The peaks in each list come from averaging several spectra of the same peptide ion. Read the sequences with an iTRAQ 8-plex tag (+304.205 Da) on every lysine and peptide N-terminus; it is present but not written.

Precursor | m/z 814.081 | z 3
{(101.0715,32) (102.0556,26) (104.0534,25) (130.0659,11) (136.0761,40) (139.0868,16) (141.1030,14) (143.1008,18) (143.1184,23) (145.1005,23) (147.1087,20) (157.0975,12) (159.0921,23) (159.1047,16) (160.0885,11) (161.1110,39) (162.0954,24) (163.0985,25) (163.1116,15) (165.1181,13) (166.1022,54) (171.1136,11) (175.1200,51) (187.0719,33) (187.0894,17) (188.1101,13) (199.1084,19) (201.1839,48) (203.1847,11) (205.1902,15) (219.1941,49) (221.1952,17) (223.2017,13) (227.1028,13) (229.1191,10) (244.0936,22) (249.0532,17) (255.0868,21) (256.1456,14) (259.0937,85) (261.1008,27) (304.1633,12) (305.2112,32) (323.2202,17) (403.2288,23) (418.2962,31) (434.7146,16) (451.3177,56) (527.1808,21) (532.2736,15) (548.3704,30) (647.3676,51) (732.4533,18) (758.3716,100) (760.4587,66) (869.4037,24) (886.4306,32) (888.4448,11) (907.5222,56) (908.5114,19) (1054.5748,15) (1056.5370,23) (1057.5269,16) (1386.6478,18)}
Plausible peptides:
1) LDNLFFSGGEGIQPEEVER, very high, 99%
Chemical formula: C101[13C]7H166N27[15N]O36
Calculated monoisotopic mass: 2439.2225 Da
Matched intensity: 41%
Residues the ladder does not order: D2-N3, S7-E10, G11-I12, P14-E15
Peak labels:
- 101.07: imm(Q)
- 102.06: imm(E)
- 175.12: y1+
- 244.09: internal GGE
- 304.16: y2+
- 305.21: intact tag
- 403.23: y3+
- 418.30: b1+
- 434.71: y7-H2O++
- 532.27: y4+
- 647.37: b3+
- 732.45: a4+
- 758.37: y6+
- 760.46: b4+
- 869.40: y7-NH3+
- 886.43: y7+
- 888.44: y16-H2O++
- 907.52: b5+
- 908.51: b5+ 13C
- 1056.54: y9+
- 1057.53: y9+ 13C
- 1386.65: y13+

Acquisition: Derived from Escherichia coli. Fragmentation mode: HCD.